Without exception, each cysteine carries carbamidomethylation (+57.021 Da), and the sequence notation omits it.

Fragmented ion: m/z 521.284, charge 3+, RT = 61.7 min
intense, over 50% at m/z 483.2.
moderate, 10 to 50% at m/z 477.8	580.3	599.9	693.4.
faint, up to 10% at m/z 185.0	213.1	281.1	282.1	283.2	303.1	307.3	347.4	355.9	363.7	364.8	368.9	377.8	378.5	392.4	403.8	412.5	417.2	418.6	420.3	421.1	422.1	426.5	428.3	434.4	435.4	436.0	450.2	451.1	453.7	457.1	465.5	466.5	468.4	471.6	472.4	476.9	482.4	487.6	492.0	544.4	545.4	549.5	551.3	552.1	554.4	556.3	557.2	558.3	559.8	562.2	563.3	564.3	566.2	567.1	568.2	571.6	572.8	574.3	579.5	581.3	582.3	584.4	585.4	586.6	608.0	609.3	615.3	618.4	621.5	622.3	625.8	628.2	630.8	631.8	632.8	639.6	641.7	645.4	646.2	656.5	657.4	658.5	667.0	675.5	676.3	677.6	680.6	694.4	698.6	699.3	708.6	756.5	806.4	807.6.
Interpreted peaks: b2 (213.1); y2 (303.1); y3 (417.2); b4 (428.3); y12^3 or b9-H2O^2 (483.2); y4 (580.3); y4+i (581.3); b6 (657.4); b6+i (658.5); y5 (693.4); y5+i (694.4); y6 (806.4)
Assignment: DPSKKTVLIYNHF 0.99
Modifications: none; Calculated monoisotopic mass: 1560.8300 Da; Cleavages seen: 8 of 12; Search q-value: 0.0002; Measured neutral mass: 1560.830 Da; Stretches of unproven order: D1-P2, S3-K4, K5-T6, H12-F13

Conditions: Sampled organism(s): Schizosaccharomyces pombe OY26. Sample details: strain: oy26; material: whole cell lysate; extract: in-gel digest with AspN. Digestion of the proteins employed Asp-N. MS/MS on LTQ Orbitrap Elite, fragmentation by CID. The fragment scans are low resolution (about ±0.5 m/z).